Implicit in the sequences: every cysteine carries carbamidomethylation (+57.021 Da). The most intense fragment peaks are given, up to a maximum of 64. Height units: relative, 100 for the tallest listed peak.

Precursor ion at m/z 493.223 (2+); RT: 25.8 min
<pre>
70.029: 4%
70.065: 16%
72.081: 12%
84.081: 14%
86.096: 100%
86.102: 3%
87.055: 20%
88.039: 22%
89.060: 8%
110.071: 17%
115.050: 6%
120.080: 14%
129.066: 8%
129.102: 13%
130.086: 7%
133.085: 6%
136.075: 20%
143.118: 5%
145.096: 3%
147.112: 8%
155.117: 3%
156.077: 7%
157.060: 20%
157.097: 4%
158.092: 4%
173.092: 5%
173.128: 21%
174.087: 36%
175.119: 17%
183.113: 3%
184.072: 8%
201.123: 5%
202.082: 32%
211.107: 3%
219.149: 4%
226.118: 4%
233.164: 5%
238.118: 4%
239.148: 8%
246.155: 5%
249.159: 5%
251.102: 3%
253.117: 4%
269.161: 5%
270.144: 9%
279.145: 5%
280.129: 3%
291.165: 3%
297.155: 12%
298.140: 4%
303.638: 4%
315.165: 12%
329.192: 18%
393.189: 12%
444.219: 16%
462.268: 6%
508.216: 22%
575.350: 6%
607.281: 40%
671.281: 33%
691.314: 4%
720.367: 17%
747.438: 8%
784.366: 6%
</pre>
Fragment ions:
| m/z | ion |
|---|---|
| 175.119 | y1 |
| 246.155 | y2 |
| 393.189 | y3 |
| 508.216 | y4 |
| 671.281 | y5 |
| 784.366 | y6 |
| 202.082 | b2 |
| 315.165 | b3 |
| 158.092 | y1-NH3 |
| 329.192 | y3-CH4SO |
| 444.219 | y4-CH4SO |
| 607.281 | y5-CH4SO |
| 720.367 | y6-CH4SO |
| 184.072 | b2-H2O |
| 297.155 | b3-H2O |
| 298.140 | b3-NH3 |
| 87.055 | a1 |
| 174.087 | a2 |
| 173.128 | internal-SL-CO |
| 183.113 | internal-SL-H2O |
| 201.123 | internal-SL |
| 86.096 | immonium L/I |
| 88.039 | immonium D |
| 136.075 | immonium Y |
Call: NSLYDM(ox)AR [99%]
PTMs: oxidation on M6
Formula: C40H64N12O15S
Calculated mass: 984.4335 Da
Explained intensity: 64%
Cleavages seen: 6 of 7
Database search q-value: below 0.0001
Stretches of unproven order: N1-S2

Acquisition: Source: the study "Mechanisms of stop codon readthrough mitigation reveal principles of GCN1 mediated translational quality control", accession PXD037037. The study's record names Caenorhabditis elegans and Homo sapiens. The digestion used trypsin. The spectra come from Q Exactive HF, and fragmentation was by HCD.